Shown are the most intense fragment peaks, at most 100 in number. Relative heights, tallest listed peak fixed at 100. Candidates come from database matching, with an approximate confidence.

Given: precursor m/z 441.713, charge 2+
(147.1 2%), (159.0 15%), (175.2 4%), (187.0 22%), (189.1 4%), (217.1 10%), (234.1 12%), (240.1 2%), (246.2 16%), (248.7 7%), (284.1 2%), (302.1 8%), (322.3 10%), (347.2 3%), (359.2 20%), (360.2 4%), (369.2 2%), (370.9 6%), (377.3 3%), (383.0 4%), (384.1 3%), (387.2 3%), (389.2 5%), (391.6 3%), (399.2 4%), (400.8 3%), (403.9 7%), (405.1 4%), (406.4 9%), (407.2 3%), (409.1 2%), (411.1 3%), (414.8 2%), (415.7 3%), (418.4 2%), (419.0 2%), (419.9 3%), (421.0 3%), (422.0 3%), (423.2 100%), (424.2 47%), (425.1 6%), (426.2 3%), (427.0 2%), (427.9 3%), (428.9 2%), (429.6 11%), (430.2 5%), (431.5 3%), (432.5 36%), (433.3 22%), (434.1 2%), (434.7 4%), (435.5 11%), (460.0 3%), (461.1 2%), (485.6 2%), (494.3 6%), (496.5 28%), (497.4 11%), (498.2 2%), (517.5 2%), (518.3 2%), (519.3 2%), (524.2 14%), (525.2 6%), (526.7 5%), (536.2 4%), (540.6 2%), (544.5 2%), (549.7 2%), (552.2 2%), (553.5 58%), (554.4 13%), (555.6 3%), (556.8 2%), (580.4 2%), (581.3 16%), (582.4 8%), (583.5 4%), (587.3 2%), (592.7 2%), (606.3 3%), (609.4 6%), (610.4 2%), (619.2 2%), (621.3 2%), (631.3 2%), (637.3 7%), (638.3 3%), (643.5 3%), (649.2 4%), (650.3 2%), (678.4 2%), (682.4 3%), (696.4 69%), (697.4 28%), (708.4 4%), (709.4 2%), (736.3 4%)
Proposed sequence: DADSFISK - 0.99
Elemental formula: C38H59N9O15
Cleavages seen: 6 of 7
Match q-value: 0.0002
Protein match: Exosome complex component RRP45 (CHLRE_03g175000v5, A0A2K3DXB8)
Position in protein: 5-12
Measured neutral mass: 881.411 Da
Residues the ladder does not order: D1-A2
What each peak is: y1 (147.1), a2 (159.0), b2 (187.0), y2-NH3 (217.1), y2 (234.1), b3-H2O (284.1), b3 (302.1), y3 (347.2), b4 (389.2), parent-H2O^2 (432.5), y4 (494.3), b5 (536.2), y5 (581.3), y5 iso1 (582.4), b6 (649.2), b6 iso1 (650.3), y6 (696.4), y6 iso1 (697.4), b7 (736.3)

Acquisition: Taxonomy: Chlamydomonas reinhardtii. Sample details: run type: fraction series; strain: UTEX 2337 (cell wall-less); material: whole cells; extract: nuclear extract (CelLytic PN kit); method: size exclusion fractionation (BioSep-SEC-s4000), Orbitrap Fusion; fraction: 27. The digestion used trypsin. The fragment scans are low resolution (about ±0.5 m/z).